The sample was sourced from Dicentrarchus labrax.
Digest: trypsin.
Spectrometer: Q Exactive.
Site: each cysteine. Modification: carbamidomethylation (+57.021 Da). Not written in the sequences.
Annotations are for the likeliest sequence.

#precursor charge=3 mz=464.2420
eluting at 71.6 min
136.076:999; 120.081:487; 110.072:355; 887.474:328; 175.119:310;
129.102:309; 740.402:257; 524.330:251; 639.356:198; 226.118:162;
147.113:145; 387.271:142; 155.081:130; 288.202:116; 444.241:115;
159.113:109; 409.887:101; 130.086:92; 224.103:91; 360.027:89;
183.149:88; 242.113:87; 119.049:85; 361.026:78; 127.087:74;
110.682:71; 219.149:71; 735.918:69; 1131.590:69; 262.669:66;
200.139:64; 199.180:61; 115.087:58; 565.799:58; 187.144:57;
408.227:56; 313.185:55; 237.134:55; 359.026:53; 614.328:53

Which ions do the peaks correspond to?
{"175.119": "y1", "288.202": "y2", "387.271": "y3", "524.330": "y4", "262.669": "y4²⁺", "639.356": "y5", "740.402": "y6", "887.474": "y7", "444.241": "y7²⁺", "565.799": "y10²⁺", "614.328": "y11²⁺", "409.887": "y11³⁺", "127.087": "int. PG-CO", "155.081": "int. PG", "224.103": "int. PGS-H2O", "237.134": "int. HV", "242.113": "int. PGS", "110.072": "imm H", "120.081": "imm F", "136.076": "imm Y"}

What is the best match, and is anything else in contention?
#1 YPGSVFTDHVLR (0.99)